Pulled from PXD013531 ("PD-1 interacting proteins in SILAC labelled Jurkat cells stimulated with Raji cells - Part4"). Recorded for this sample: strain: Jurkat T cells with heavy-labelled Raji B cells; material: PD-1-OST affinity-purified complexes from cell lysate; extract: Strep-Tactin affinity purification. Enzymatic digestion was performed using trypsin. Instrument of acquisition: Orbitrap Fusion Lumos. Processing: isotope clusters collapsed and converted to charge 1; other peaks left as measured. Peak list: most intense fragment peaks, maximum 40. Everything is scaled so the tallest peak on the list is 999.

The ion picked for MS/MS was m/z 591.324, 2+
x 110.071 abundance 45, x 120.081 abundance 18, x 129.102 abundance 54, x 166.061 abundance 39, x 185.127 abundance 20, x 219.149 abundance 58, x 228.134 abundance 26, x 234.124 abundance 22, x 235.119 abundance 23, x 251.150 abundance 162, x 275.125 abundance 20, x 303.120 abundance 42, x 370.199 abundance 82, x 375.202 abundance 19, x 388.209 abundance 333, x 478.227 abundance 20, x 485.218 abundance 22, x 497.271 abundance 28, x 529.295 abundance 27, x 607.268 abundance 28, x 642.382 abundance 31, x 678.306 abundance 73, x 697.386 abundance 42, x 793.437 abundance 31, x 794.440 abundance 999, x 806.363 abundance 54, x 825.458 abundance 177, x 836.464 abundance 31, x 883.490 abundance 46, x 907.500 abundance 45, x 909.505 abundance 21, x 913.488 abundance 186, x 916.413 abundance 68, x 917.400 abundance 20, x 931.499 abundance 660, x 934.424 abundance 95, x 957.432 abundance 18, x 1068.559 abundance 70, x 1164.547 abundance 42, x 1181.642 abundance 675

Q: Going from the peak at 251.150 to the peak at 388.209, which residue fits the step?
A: It works out to 137.059, which fits histidine (H) (residue mass 137.059).

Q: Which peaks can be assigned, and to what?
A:
794.44	y8
1181.64	parent
931.50	y9
388.21	b3
913.49	y9-H2O
251.15	b2
370.20	b3-H2O
1068.56	y10
110.07	H immonium
697.39	y7
497.27	y5
235.12	internal-HP
275.13	internal-HH
185.13	y1

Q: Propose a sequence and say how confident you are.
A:
  IHHPSLPASGR[Label:13C(6)15N(4)] (secure, 99%)

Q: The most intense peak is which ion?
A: The identity of the m/z 794.440 peak is y8: the last 8 residues (PSLPASGR), charge 1+.

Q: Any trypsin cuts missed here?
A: None were missed.

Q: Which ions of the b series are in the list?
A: b2 and b3.

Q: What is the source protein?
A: Tapasin (TAPBP, O15533), residues 384 to 394.